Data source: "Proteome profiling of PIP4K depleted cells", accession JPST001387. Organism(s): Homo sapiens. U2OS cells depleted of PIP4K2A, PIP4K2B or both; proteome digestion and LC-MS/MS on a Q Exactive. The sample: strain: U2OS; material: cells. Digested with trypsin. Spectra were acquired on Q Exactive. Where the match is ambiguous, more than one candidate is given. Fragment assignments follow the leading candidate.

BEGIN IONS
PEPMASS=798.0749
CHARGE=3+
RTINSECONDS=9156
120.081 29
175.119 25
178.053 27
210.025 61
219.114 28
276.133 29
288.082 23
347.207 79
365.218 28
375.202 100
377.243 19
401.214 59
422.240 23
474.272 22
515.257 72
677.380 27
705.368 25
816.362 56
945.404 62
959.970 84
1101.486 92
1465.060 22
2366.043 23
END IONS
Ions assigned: b4 375.20, y9 1101.49, y17^2 959.97, a4 347.21, y4 515.26, y7 945.40, y3 401.21, y6 816.36, immonium F 120.08, b3 276.13, b2 219.11, internal-PPVA 365.22, y1 175.12, internal-PPVAG 422.24, b5 474.27
Peptide call: FAGVVPPVAGPWLGVEWDNPER
Estimated confidence: very likely, 90%
Modifications: none
Molecular formula: C113H162N28O30
Calculated mass: 2391.2012 Da
Matched intensity: 78%
Bond coverage: 10 of 21
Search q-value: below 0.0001
Order not fixed by the main ion series: F1-A2, P6-L13, G14-V15, W17-D18, P20-E21